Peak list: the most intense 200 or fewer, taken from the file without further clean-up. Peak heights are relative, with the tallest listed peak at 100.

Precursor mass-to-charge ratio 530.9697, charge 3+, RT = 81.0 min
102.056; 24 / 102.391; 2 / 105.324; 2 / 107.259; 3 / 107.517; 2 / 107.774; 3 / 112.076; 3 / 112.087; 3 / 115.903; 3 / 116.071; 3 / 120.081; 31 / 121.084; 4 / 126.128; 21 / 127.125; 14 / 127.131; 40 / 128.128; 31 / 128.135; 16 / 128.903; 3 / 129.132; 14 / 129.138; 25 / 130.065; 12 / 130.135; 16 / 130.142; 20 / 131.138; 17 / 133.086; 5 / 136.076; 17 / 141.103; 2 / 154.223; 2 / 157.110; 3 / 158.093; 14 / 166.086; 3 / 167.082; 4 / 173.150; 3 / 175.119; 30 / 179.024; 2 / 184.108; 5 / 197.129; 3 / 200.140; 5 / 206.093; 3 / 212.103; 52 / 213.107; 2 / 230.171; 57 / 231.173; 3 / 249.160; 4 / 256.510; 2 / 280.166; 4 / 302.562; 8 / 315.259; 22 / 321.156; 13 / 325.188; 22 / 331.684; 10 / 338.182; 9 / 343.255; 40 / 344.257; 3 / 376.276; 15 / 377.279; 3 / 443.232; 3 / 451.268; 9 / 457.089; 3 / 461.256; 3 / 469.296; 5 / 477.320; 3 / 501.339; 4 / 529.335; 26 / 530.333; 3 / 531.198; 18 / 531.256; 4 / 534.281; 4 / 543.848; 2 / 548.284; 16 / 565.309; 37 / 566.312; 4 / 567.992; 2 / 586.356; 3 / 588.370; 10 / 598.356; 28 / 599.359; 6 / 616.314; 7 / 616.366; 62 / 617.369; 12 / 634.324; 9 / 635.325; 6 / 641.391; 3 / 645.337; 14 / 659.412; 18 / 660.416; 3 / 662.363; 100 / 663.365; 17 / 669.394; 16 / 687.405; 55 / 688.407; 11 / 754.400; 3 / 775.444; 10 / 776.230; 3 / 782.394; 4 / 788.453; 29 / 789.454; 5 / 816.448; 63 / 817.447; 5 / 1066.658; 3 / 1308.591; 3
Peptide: [TMT6plex]-LWSAEIPNLYR, 99%
PTMs: a TMT 6/10/11-plex tag on the N-terminus; Elemental formula: C72[13C]4H116N17[15N]O19; Precursor error: +6.5 ppm; Backbone bonds with an ion: 10 of 10; Protein match: Beta-galactosidase (lacZ, P00722); Residues: 301-311; Neutral mass: 1589.887 Da; Stretches of unproven order: none
What each peak is: 102.056 -> imm. E | 112.087 -> imm. R-NH3 | 126.128 -> tag reporter | 127.125 -> tag reporter | 127.131 -> tag reporter | 128.128 -> tag reporter | 128.135 -> tag reporter | 129.132 -> tag reporter | 129.138 -> tag reporter | 130.135 -> tag reporter | 130.142 -> tag reporter | 131.138 -> tag reporter | 136.076 -> imm. Y | 157.110 -> y1-H2O+ | 158.093 -> y1-NH3+ | 175.119 -> y1+ | 184.108 -> PN-CO internal | 212.103 -> PN internal | 213.107 -> PN internal isotope | 230.171 -> cleaved tag | 231.173 -> cleaved tag isotope | 315.259 -> a1+ | 321.156 -> y2-NH3+ | 325.188 -> IPN internal | 331.684 -> y5++ | 338.182 -> y2+ | 343.255 -> b1+ | 344.257 -> b1+ isotope | 451.268 -> y3+ | 501.339 -> a2+ | 529.335 -> b2+ | 530.333 -> b2+ isotope | 548.284 -> y4-NH3+ | 565.309 -> y4+ | 566.312 -> y4+ isotope | 588.370 -> a3+ | 598.356 -> b3-H2O+ | 599.359 -> b3-H2O+ isotope | 616.314 -> y10-NH3++ | 616.366 -> b3+ | 617.369 -> b3+ isotope | 645.337 -> y5-NH3+ | 659.412 -> a4+ | 660.416 -> a4+ isotope | 662.363 -> y5+ | 663.365 -> y5+ isotope | 669.394 -> b4-H2O+ | 687.405 -> b4+ | 688.407 -> b4+ isotope | 775.444 -> y6+ | 788.453 -> a5+ | 789.454 -> a5+ isotope | 816.448 -> b5+ | 817.447 -> b5+ isotope

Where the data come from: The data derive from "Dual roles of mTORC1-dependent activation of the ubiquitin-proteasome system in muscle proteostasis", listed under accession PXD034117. Sample origin: Mus musculus. Sample conditions: material: skeletal muscle. Proteolysis: trypsin. The instrument used was Q Exactive HF.